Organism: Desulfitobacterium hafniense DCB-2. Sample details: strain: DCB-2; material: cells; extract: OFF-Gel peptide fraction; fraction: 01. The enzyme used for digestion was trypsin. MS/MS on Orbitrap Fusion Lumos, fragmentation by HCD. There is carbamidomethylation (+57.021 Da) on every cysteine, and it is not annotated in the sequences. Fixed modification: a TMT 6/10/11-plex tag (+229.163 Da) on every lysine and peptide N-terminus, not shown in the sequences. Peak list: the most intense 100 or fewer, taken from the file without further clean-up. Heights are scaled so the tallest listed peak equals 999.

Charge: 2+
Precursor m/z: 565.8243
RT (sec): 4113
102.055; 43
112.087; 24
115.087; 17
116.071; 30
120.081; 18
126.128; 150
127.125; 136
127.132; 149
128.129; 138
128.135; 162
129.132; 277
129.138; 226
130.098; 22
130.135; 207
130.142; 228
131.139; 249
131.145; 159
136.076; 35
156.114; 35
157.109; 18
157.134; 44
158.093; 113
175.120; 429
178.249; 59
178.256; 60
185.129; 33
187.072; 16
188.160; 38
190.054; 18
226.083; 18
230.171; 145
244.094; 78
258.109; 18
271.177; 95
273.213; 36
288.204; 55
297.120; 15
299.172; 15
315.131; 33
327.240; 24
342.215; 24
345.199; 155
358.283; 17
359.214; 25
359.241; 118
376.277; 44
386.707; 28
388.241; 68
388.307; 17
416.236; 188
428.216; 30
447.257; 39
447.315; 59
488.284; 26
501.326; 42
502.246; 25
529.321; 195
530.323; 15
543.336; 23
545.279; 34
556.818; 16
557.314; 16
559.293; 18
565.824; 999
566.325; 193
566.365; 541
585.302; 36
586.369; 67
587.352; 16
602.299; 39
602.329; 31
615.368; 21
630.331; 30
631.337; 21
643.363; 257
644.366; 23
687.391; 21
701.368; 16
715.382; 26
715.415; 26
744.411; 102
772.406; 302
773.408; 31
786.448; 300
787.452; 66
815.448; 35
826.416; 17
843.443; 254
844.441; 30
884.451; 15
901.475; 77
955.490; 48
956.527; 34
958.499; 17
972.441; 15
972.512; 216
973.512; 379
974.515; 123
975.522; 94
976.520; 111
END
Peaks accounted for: [(175.12, "y1"), (288.20, "y2"), (359.24, "y3"), (488.28, "y4"), (602.33, "y5"), (715.42, "y6"), (786.45, "y7"), (345.20, "b1"), (416.24, "b2"), (529.32, "b3"), (643.36, "b4"), (772.41, "b5"), (843.44, "b6"), (956.53, "b7"), (157.11, "y1-H2O"), (158.09, "y1-NH3"), (271.18, "y2-NH3"), (342.22, "y3-NH3"), (585.30, "y5-NH3"), (826.42, "b6-NH3"), (388.24, "a2"), (501.33, "a3"), (615.37, "a4"), (744.41, "a5"), (815.45, "a6"), (556.82, "precursor-H2O++"), (557.31, "precursor-NH3++"), (565.82, "precursor++"), (157.13, "int(AI-CO)"), (185.13, "int(AI)"), (226.08, "int(NE-H2O)"), (244.09, "int(NE)"), (297.12, "int(NEA-H2O)"), (299.17, "int(AIN)"), (315.13, "int(NEA)"), (428.22, "int(AINE)"), (102.06, "immonium E"), (112.09, "immonium R-NH3"), (230.17, "intact tag"), (126.13, "reporter"), (127.13, "reporter"), (127.13, "reporter"), (128.13, "reporter"), (128.14, "reporter"), (129.13, "reporter"), (129.14, "reporter"), (130.14, "reporter"), (130.14, "reporter"), (131.14, "reporter"), (131.15, "reporter"), (530.32, "b3 M+1"), (566.33, "precursor++ M+1"), (644.37, "b4 M+1"), (773.41, "b5 M+1"), (787.45, "y7 M+1"), (844.44, "b6 M+1")]
Best match: DAINEALR
Confidence: 99%
PTMs: only the fixed ones | Molecular formula: C45[13C]4H84N13[15N]O16 | Calculated mass: 1129.6294 Da | Precursor mass error: +4.1 ppm | Intensity explained: 72% | Cleavages seen: 7 of 7 | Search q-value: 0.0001 | From protein: Tryptophan synthase beta chain (trpB, B8FVH6) | Residues the ladder does not order: none